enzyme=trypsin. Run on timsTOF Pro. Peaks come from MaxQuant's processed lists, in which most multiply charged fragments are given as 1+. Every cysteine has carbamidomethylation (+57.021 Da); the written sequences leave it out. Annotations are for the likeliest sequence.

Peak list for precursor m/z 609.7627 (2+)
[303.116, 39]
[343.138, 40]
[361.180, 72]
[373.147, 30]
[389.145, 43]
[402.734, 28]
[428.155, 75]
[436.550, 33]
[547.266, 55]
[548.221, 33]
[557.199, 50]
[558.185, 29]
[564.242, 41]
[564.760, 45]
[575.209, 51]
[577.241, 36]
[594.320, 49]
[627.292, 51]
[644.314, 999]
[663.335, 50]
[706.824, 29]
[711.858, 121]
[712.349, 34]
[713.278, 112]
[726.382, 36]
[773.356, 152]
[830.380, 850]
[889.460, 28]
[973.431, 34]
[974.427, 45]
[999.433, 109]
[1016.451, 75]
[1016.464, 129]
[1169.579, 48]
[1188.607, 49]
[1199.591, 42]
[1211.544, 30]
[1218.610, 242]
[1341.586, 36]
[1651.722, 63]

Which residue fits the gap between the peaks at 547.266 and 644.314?
The interval measures 97.048 and matches proline (P), residue mass 97.053.

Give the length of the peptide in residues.
Its length is 10 residues.

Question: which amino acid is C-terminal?
Arginine, i.e. R.

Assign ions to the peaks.
| m/z | ion |
|---|---|
| 361.180 | y3 |
| 547.266 | y4 |
| 644.314 | y5 |
| 773.356 | y6 |
| 830.380 | y7 |
| 1016.464 | y8 |
| 389.145 | b3 |
| 575.209 | b5 |
| 627.292 | y5-NH3 |
| 999.433 | y8-NH3 |
| 428.155 | b4-H2O |
| 557.199 | b5-H2O |
| 558.185 | b5-NH3 |

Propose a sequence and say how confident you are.
N(+0.98)SWGEPWGER
ID confidence: 0.95
Lower-ranked matches: none